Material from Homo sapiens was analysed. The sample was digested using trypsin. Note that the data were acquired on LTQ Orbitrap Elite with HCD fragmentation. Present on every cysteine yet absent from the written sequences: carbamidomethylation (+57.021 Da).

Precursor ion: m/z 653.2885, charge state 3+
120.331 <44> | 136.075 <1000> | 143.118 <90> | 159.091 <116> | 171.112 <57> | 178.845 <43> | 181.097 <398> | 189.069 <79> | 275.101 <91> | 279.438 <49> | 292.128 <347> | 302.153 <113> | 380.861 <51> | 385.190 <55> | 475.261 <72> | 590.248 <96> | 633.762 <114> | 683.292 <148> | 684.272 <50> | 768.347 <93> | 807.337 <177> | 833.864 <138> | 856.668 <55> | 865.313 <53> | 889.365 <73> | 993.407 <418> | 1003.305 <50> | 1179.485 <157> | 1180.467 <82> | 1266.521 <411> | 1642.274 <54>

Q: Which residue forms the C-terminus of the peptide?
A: Lysine, i.e. K.

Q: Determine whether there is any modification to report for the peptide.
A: The answer is no.

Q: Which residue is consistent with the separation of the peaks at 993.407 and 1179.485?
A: The gap equals 186.078 and corresponds to tryptophan (W), which has a residue mass of 186.079.

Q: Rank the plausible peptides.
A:
- YQMGIVSWGEGCDRDGK (0.99)

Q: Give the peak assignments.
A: 136.08 -> imm Y | 143.12 -> int GI-CO | 159.09 -> imm W | 171.11 -> int GI | 189.07 -> int MG | 275.10 -> b2-NH3 | 292.13 -> b2 | 302.15 -> int MGI | 475.26 -> y4 | 590.25 -> y10++ | 633.76 -> y11++ | 683.29 -> y12++ | 768.35 -> y14++ | 807.34 -> y7 | 833.86 -> y15++ | 993.41 -> y9 | 1179.49 -> y10 | 1266.52 -> y11

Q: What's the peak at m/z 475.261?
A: The signal at m/z 475.261 is annotated y4: the last 4 residues (RDGK), charge 1+.

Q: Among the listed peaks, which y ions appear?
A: y4, y7, y9, y10, y11, y12, y14 and y15.

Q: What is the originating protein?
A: Prothrombin (F2, P00734), residues 583 to 599 (not unique: other genes encoding it, 1).